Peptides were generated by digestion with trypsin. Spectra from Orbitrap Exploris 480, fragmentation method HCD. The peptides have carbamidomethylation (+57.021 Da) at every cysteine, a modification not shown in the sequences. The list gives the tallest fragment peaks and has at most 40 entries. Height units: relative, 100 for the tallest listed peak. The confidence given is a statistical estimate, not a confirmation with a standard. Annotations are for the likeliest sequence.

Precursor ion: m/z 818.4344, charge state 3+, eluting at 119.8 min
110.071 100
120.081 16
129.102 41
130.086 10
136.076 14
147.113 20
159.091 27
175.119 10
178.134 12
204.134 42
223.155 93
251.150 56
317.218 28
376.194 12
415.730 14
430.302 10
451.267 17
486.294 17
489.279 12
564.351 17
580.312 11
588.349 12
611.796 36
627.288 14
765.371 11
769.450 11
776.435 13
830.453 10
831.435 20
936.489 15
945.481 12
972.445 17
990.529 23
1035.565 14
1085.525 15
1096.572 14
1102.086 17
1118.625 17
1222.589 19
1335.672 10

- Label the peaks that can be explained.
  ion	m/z
y1 +K	147.11
y2 +G	204.13
y3 +L	317.22
y4 +L	430.30
y7 +SQM	776.44
y9 +DV	990.53
y10 +K	1118.63
y16++	945.48
y19++ +SLL	1102.09
b2 +HI	251.15
b4 +SL	451.27
b5 +L	564.35
b7 +HE	830.45
b7++	415.73
b10 +YND	1222.59
b10++	611.80
b11 +I	1335.67
y1-H2O	129.10
y1-NH3	130.09
a2	223.16
H immonium	110.07
Y immonium	136.08

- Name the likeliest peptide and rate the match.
  HISLLHEYNDIKDVSQMLLGK 0.99

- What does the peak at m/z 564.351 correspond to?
  At m/z 564.351 the ion is b5, which denotes the first 5 residues (HISLL), charge 1+.

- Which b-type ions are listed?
  b2, b4, b5, b7, b10 and b11.